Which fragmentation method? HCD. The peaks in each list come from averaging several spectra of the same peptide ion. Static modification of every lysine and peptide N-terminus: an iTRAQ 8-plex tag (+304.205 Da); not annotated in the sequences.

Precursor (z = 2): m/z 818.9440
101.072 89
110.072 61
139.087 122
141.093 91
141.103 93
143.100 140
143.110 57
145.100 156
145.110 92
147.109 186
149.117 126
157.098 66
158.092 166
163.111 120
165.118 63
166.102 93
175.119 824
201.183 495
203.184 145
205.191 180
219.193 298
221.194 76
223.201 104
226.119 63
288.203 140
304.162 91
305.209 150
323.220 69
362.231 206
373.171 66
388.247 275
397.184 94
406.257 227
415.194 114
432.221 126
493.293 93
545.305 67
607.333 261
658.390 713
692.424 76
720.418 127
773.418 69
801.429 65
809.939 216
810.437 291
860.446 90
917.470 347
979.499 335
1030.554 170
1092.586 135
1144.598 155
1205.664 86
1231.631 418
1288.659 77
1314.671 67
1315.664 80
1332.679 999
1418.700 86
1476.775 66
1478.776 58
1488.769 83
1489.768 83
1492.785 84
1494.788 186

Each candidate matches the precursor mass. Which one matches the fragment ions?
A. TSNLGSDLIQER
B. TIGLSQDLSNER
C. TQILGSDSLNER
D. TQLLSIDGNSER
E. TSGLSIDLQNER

A, that is, TSNLGSDLIQER. How many b and y ions match? 18 for A, 4 for B, 4 for C, 4 for D and 6 for E.

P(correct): 0.99
Fragment annotation: 175.119 [y(1)], 658.390 [y(5)], 1231.631 [y(11)], 917.470 [y(8)], 979.499 [b(7)], 810.437 [precursor-NH3++], 607.333 [b(3)], 406.257 [b(1)], 809.939 [precursor-H2O++], 1030.554 [y(9)], 158.092 [y(1)-NH3], 1144.598 [y(10)], 305.209 [whole tag], 1092.586 [b(8)], 720.418 [b(4)], 432.221 [y(3)], 415.194 [y(3)-NH3], 493.293 [b(2)], 304.162 [y(2)], 860.446 [y(7)], 101.072 [immonium Q], 1205.664 [b(9)], 692.424 [a(4)], 773.418 [y(6)], 545.305 [y(4)], 373.171 [int(LGSD)]